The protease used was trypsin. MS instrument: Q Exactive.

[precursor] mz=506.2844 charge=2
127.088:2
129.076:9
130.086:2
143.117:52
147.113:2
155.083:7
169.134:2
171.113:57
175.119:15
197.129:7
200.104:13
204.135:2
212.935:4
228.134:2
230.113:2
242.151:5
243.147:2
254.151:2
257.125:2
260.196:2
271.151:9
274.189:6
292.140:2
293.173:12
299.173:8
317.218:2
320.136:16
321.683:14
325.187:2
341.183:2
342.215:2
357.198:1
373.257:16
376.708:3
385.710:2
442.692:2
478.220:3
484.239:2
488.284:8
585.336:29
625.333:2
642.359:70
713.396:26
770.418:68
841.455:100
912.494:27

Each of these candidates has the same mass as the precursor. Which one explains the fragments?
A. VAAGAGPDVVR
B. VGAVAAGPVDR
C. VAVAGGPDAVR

Option: A; peptide: VAAGAGPDVVR.

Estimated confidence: 99%
Peak assignments: y9+ (841.46), y6+ (642.36), y8+ (770.42), b2+ (171.11), a2+ (143.12), y5+ (585.34), y10+ (912.49), y7+ (713.40), y3+ (373.26), y1+ (175.12), y6++ (321.68), int(AAG) (200.10), y5++ (293.17), b4+ (299.17), y4+ (488.28), int(GP) (155.08), y2+ (274.19), b3+ (242.15), y8-H2O++ (376.71), y6-NH3+ (625.33), int(AGAG) (257.13), int(GP-CO) (127.09), y8++ (385.71), y7++ (357.20)